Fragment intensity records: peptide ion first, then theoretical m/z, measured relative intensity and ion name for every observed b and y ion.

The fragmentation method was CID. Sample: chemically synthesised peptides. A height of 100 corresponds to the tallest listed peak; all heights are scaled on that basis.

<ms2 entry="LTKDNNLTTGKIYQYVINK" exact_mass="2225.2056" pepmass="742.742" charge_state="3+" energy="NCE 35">
<mz_array>215.139 229.634 261.156 286.656 343.234 374.240 382.719 400.219 450.743 458.261 464.250 473.308 501.267 520.792 529.777 572.304 584.840 593.825 613.351 636.372 650.367 663.874 686.347 714.398 731.899 764.430 770.940 795.928 799.431 827.962 877.460 884.983 900.479 926.994 927.493 942.497 983.536 1001.526 1006.544 1040.578 1057.068 1058.548 1168.672 1186.643 1225.694 1299.727</mz_array>
<intensity_array>1 2 15 4 9 18 4 7 1 18 3 7 3 4 6 8 9 22 12 35 47 18 44 46 11 24 10 11 6 10 15 7 14 13 100 24 33 18 34 44 6 4 4 3 3 3</intensity_array>
<ann>"b2" "b4++" "y2" "b5++" "b3" "y3" "y6++" "b7++" "b8++" "b4" "y7++" "y4" "b9++" "y8++" "b10++" "b5" "y9++" "b11++" "y10++" "y5" "b12++" "y11++" "b6" "y12++" "b13++" "y6" "y13++" "b14++" "b7" "y14++" "b15++" "y15++" "b8" "b16++" "y7" "y16++" "b17++" "b9" "y17++" "y8" "y18++" "b10" "y9" "b11" "y10" "b12"</ann>
</ms2>

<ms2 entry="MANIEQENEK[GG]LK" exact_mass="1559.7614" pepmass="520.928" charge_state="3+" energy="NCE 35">
<mz_array>203.085 251.671 260.197 316.192 317.128 373.214 430.212 437.735 501.764 502.335 559.254 566.286 622.828 631.377 651.293 679.849 687.313 707.835 715.368 745.420 816.356 874.463 930.399 1002.521 1059.441 1131.564</mz_array>
<intensity_array>9 2 9 2 12 12 14 8 37 55 15 14 18 17 8 100 20 17 57 24 7 20 2 1 1 1</intensity_array>
<ann>"b2" "y3++" "y2" "y4++" "b3" "y5++" "b4" "y6++" "y7++" "y3" "b5" "y8++" "y9++" "y4" "b10++" "y10++" "b6" "b11++" "y11++" "y5" "b7" "y6" "b8" "y7" "b9" "y8"</ann>
</ms2>

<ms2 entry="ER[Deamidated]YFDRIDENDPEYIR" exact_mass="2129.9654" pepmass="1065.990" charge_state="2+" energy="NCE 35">
<mz_array>451.266 677.362 710.347 712.294 906.432 922.926 981.479 1001.469 1035.474 1096.506 1150.501 1225.548 1419.686 1454.618</mz_array>
<intensity_array>5 100 11 1 3 11 1 4 58 6 2 2 6 35</intensity_array>
<ann>"y3" "y5" "y11++" "b5" "y7" "y14++" "b7" "y15++" "y8" "b8" "y9" "b9" "y11" "b11"</ann>
</ms2>

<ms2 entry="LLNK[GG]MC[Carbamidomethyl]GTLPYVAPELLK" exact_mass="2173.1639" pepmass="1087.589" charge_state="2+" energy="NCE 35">
<mz_array>341.218 373.281 502.324 515.303 583.356 599.376 650.879 670.413 714.397 730.895 752.886 769.482 788.405 836.931 874.427 901.452 917.484 931.449 932.545 957.994 974.505 1014.536 1029.598 1031.047 1032.496 1142.682 1145.581 1242.633 1243.730 1300.751 1405.697 1460.782 1504.765 1575.802 1591.822 1801.898 1914.982</mz_array>
<intensity_array>1 3 1 1 6 42 2 48 14 1 1 11 2 1 13 4 11 6 6 4 19 7 100 65 16 22 44 1 9 23 8 27 29 25 13 1 1</intensity_array>
<ann>"b3" "y3" "y4" "y9++" "b4" "y5" "y12++" "y6" "b5" "y13++" "b12++" "y7" "b13++" "b14++" "b6" "b15++" "y15++" "b7" "y8" "b16++" "y16++" "b17++" "y9" "y17++" "b8" "y10" "b9" "b10" "y11" "y12" "b11" "y13" "b12" "b13" "y14" "b15" "b16"</ann>
</ms2>

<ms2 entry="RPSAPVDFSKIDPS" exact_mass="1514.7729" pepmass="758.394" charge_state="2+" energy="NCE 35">
<mz_array>254.161 318.130 412.230 543.291 559.309 599.833 608.352 646.341 657.346 705.872 723.378 793.409 870.447 957.479 1085.574 1198.658 1262.626 1313.685</mz_array>
<intensity_array>2 1 2 2 1 12 4 1 100 7 16 6 7 10 7 3 3 13</intensity_array>
<ann>"b2" "y3" "b4" "b10++" "y5" "b11++" "b6" "y6" "b12++" "b13++" "b7" "y7" "b8" "b9" "b10" "b11" "y12" "b12"</ann>
</ms2>

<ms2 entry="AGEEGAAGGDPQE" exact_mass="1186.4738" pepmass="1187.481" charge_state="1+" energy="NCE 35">
<mz_array>373.172 515.210 586.247 602.242 643.268 673.279 700.290 744.316 801.337 815.317 930.380 1040.428</mz_array>
<intensity_array>5 4 10 6 3 13 4 6 9 100 5 26</intensity_array>
<ann>"y3" "b6" "b7" "y6" "b8" "y7" "b9" "y8" "y9" "b10" "y10" "b12"</ann>
</ms2>

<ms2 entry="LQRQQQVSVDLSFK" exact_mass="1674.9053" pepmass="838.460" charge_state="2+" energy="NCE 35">
<mz_array>294.181 381.213 398.251 441.251 484.767 494.297 511.779 526.310 534.301 591.815 609.324 639.838 648.357 654.368 691.873 708.393 717.889 765.407 781.918 782.427 795.425 881.495 894.493 968.527 1022.552 1067.596 1150.610 1182.623 1278.669 1295.707 1382.739 1529.807</mz_array>
<intensity_array>9 20 5 2 2 48 2 5 2 8 25 2 2 9 3 7 6 4 2 16 33 35 9 10 3 25 2 100 5 29 18 10</intensity_array>
<ann>"y2" "y3" "b3" "b7++" "b8++" "y4" "y9++" "b4" "b9++" "b10++" "y5" "y11++" "b11++" "b5" "b12++" "y6" "y12++" "b13++" "y13++" "b6" "y7" "b7" "y8" "b8" "y9" "b9" "y10" "b10" "y11" "b11" "b12" "b13"</ann>
</ms2>

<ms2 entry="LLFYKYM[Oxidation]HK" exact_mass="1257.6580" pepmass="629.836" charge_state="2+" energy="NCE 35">
<mz_array>227.175 284.172 374.244 414.736 431.207 443.218 488.254 516.752 537.307 556.784 573.294 594.270 665.402 722.365 828.465 885.429 975.501 1032.497 1112.560</mz_array>
<intensity_array>20 7 13 2 4 7 2 100 11 20 28 57 4 22 7 33 9 33 17</intensity_array>
<ann>"b2" "y2" "b3" "b6++" "y3" "y6++" "b7++" "y7++" "b4" "b8++" "y8++" "y4" "b5" "y5" "b6" "y6" "b7" "y7" "b8"</ann>
</ms2>

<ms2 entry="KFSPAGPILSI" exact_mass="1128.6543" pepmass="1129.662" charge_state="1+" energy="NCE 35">
<mz_array>460.255 531.293 542.355 588.314 599.376 670.413 767.466 798.451 854.498 911.535 998.567 1001.567</mz_array>
<intensity_array>7 7 8 8 12 4 100 43 48 91 59 14</intensity_array>
<ann>"b4" "b5" "y5" "b6" "y6" "y7" "y8" "b8" "y9" "b9" "b10" "y10"</ann>
</ms2>